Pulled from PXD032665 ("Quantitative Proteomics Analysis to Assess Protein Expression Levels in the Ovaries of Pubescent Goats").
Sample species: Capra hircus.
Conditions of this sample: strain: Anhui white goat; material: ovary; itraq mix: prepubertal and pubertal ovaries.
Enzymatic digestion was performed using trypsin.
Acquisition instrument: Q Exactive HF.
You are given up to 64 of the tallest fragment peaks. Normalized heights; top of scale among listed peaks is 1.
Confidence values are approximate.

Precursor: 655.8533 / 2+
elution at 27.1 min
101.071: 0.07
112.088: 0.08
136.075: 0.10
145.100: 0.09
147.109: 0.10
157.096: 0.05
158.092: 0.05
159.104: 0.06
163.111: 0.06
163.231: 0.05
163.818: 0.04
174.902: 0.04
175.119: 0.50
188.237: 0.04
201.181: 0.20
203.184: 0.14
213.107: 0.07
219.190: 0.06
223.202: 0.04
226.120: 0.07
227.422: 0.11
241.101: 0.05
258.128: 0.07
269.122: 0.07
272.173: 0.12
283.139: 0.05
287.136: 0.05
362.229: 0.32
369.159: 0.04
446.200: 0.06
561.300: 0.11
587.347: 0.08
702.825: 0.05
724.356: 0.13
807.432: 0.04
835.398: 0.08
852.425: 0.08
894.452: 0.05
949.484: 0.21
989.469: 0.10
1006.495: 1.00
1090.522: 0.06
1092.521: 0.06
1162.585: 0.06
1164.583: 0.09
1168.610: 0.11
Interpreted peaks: y1 +R 175.119, y5 561.300, y6 +Y 724.356, y7 +Q 852.425, y8 +P 949.484, b1 +(itraq8)-G 362.229, b3 +PQ 587.347, b5 +YG 807.432, b6 +S 894.452, y1-NH3 158.092, y2-NH3 287.136, y7-NH3 835.398, imm Q 101.071, imm R-NH3 112.088, imm Y 136.075
Match: (itraq8)-GPQYGSLER (99%)
Theoretical neutral mass: 1309.6933 Da | Share of listed intensity explained: 38% | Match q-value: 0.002 | Measured neutral mass: 1309.692 Da